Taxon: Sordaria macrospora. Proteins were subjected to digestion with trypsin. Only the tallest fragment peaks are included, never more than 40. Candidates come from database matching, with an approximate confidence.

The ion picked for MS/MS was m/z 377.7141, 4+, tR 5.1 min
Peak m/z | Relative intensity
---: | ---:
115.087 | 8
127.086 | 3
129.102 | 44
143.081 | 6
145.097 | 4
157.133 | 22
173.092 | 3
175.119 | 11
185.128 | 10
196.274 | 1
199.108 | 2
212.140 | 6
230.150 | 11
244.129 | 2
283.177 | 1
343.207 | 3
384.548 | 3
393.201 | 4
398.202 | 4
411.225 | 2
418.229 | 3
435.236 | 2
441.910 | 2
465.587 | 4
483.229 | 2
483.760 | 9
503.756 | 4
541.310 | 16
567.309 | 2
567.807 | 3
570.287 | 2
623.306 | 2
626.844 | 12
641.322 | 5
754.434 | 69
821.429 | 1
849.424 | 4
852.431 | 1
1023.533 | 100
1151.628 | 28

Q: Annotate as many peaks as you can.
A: y1 +R (175.119), y3 +PA (343.207), y5 +PT (541.310), y7 +GR (754.434), y8^2 +D (435.236), y9^2 +P (483.760), y10 +G (1023.533), y11 +K (1151.628), y11^3 (384.548), y12^2 +T (626.844), y12^3 (418.229), y13^3 +A (441.910), y14^3 +A (465.587), b2 +LA (185.128), y8-NH3 (852.431), y10-NH3^2 (503.756), y11-H2O^2 (567.309), y11-NH3^2 (567.807), a2 (157.133), int AA-CO (115.087), int AA (143.081), int AT-CO (145.097), int AT (173.092), int PT (199.108), int TK-H2O (212.140), int TK (230.150), int AAT (244.129), int KGP (283.177), int KGPD (398.202)

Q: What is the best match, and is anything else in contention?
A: LAATKGPDGRPTPAR
Chance of being right: 99%